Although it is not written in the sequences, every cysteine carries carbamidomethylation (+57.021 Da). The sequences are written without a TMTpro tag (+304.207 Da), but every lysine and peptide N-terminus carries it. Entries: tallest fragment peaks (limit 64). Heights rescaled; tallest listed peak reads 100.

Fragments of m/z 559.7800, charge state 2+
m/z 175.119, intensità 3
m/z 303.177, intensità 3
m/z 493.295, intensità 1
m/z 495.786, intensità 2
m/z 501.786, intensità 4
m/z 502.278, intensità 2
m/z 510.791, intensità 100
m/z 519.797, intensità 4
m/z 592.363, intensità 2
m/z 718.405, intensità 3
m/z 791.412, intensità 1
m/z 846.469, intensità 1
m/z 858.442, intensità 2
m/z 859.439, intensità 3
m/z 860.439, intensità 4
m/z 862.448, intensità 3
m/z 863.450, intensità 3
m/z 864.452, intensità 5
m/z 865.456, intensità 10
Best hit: TSVGS(+79.97)QR
Confidence: 98%
Precursor mass error: +0.1 ppm; Bond coverage: 4 of 6; Protein match: Junctophilin-2 (JPH2, Q9BR39); Protein positions: 237-243; Species: Homo sapiens; Order taken from the database: T1-S2, G4-S5
Peaks accounted for:
510.791	prec-H3PO4(2+)
175.119	y1
303.177	y2
718.405	b5-H3PO4
592.363	b3
846.469	b6-H3PO4
493.295	b2

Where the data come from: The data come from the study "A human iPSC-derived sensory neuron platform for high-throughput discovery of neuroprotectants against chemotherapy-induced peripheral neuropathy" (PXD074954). The sample originates from Homo sapiens. Recorded for this sample: run type: fraction series; extract: Fe-NTA phosphopeptide enrichment; fraction: 21. Peptides were generated by digestion with trypsin. The fragmentation method was HCD, and the measurements were made on Orbitrap Ascend.